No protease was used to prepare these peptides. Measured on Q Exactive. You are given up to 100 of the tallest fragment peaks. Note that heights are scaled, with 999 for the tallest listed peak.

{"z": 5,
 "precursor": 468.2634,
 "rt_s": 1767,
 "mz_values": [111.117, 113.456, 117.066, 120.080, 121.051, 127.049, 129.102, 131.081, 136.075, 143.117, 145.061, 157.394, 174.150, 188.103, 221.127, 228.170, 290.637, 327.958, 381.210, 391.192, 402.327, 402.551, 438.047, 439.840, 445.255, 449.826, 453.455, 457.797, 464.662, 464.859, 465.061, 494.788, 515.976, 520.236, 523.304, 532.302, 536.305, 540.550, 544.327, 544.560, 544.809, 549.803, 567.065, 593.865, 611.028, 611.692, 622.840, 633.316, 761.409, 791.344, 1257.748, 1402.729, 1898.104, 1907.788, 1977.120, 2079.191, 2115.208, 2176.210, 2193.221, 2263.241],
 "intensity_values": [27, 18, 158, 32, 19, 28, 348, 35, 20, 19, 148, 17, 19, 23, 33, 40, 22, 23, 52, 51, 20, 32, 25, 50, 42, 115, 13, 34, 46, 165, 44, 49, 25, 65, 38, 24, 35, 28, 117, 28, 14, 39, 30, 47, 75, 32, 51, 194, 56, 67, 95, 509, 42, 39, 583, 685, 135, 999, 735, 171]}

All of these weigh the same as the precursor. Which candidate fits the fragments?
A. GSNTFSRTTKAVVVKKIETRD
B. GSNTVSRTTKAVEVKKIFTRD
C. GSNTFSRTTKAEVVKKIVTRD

Candidate A. Counting the matched b and y ions gives 14 for A, 4 for B and 7 for C.

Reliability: 99%
Identified fragments: 2176.210 = y19-NH3; 2193.221 = y19; 2079.191 = y18; 633.316 = y5; 2263.241 = y20-NH3; 464.859 = precursor-NH3^5; 117.066 = a2; 145.061 = b2; 544.327 = y9++; 1257.748 = y11; 611.028 = y16+++; 520.236 = y4; 761.409 = y6; 381.210 = y6++; 391.192 = y3; 494.788 = y8++; 593.865 = y10++; 464.662 = precursor-H2O^5; 465.061 = precursor-NH3^5 isotope; 445.255 = y7++; 228.170 = VK internal; 120.080 = imm(F); 127.049 = b2-H2O